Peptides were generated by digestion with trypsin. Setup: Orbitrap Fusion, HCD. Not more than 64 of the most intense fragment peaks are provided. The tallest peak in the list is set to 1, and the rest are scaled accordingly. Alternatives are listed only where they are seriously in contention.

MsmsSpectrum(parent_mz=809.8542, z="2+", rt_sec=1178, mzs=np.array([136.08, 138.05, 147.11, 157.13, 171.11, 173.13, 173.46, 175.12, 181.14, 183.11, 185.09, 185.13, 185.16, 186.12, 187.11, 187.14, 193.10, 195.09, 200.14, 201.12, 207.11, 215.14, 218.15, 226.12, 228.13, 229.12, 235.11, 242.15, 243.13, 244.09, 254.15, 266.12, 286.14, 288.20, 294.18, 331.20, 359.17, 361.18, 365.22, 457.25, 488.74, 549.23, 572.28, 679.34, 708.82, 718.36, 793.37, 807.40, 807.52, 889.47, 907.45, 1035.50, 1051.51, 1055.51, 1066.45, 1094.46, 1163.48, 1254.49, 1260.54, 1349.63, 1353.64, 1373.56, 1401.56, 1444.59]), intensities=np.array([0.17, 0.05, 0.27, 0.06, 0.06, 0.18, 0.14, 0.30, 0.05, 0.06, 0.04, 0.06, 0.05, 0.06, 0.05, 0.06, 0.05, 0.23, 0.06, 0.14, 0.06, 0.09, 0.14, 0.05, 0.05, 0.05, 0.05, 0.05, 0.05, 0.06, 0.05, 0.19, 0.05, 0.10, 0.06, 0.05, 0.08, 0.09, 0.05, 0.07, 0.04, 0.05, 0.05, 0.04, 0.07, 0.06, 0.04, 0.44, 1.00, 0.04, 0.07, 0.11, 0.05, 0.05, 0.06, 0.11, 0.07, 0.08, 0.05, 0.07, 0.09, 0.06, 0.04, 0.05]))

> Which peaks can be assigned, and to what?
[(147.11, "y(1)"), (218.15, "y(2)"), (365.22, "y(3)"), (1163.48, "y(9)"), (1260.54, "y(10)"), (708.82, "y(11)++"), (359.17, "b(3)"), (718.36, "b(6)"), (1094.46, "b(9)"), (1254.49, "b(10)"), (1401.56, "b(11)"), (200.14, "y(2)-H2O"), (201.12, "y(2)-NH3"), (1066.45, "a(9)"), (1373.56, "a(11)"), (136.08, "Imm-Y")]

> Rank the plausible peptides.
SDRPVYC[Carbamidomethyl]SEC[Carbamidomethyl]FAK
Confidence: 99%
Not ruled out: none

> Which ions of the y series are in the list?
y1, y2, y3, y9, y10 and y11.

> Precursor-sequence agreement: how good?
The theoretical value, m/z 809.8531, yields a relative error of +1.4 ppm.

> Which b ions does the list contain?
b3, b6, b9, b10 and b11.